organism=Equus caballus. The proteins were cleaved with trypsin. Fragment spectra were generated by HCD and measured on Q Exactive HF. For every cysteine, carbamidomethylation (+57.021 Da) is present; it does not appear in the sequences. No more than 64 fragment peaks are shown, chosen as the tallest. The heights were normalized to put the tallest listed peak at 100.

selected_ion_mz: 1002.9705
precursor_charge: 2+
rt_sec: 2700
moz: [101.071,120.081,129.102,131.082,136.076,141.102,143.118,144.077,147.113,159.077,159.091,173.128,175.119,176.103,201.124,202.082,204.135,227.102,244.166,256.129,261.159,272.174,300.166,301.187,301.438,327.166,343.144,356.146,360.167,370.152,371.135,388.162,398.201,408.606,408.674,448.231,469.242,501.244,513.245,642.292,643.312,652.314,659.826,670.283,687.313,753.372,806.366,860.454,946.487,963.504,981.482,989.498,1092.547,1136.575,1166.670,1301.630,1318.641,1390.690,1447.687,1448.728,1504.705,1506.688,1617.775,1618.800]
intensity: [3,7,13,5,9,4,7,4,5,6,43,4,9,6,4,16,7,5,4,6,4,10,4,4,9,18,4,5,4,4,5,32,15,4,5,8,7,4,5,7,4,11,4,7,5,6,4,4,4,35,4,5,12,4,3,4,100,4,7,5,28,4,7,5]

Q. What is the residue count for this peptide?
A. Its length is 17 residues.

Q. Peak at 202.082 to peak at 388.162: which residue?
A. The two peaks differ by 186.080; this matches tryptophan (W), residue mass 186.079.

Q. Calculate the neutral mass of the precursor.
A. Take the m/z, subtract 1.00728, multiply what remains by 2, and you get 2003.926 Da.

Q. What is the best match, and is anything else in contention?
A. SNWLGEPEEPLTGFSWR
Chance of being right: 99%

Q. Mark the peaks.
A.
175.12  y1
448.23  y3
652.31  y5
753.37  y6
963.50  y8
1092.55  y9
1318.64  y11
659.83  y11²⁺
1447.69  y12
1504.71  y13
202.08  b2
388.16  b3
501.24  b4
687.31  b6
946.49  y8-NH3
370.15  b3-H2O
371.14  b3-NH3
670.28  b6-NH3
360.17  a3
131.08  internal TG-CO
159.08  internal TG
227.10  internal EP
356.15  internal EPE
120.08  F immonium
159.09  W immonium